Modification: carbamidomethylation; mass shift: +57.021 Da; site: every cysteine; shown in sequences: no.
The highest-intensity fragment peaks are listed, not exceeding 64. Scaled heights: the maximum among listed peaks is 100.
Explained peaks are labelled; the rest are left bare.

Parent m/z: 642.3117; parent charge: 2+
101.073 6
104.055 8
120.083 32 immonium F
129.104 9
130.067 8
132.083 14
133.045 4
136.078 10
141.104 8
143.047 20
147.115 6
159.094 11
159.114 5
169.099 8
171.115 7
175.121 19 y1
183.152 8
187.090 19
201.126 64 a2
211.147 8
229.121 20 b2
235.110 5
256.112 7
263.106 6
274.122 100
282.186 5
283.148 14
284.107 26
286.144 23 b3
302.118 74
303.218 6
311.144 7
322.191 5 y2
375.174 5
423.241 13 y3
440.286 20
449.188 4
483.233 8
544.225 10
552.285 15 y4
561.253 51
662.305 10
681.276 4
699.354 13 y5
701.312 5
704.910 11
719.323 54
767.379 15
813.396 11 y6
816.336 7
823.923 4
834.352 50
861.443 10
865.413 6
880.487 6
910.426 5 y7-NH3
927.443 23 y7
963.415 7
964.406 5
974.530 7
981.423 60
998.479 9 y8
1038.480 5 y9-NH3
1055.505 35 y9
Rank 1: DLGANNFETFR
Certainty: high, 99%
Other candidates: none
Modified residues: none
Calculated monoisotopic mass: 1282.5942 Da
Error: +11.4 ppm
Intensity explained: 28%
Bond coverage: 9 of 10
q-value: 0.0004
Likely interfering peptide: DWFDGTPCER, charge 2, m/z 641.77; its peaks: 302.118 [b2], 449.188 [b3], 561.253 [y4], 662.305 [y5], 719.323 [y6], 834.352 [y7], 981.423 [y8]

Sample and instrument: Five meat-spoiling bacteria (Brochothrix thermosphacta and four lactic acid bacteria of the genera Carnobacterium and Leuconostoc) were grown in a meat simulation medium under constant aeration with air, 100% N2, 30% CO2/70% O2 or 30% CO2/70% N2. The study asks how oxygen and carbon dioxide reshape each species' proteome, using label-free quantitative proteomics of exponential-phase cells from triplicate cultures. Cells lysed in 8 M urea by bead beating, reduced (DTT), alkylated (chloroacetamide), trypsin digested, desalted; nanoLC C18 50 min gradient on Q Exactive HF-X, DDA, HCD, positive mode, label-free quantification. Sample conditions: material: bacterial cells; medium: meat simulation medium; time: exponential growth phase. The proteins were cleaved with trypsin. Instrument and fragmentation method: Q Exactive HF-X, HCD.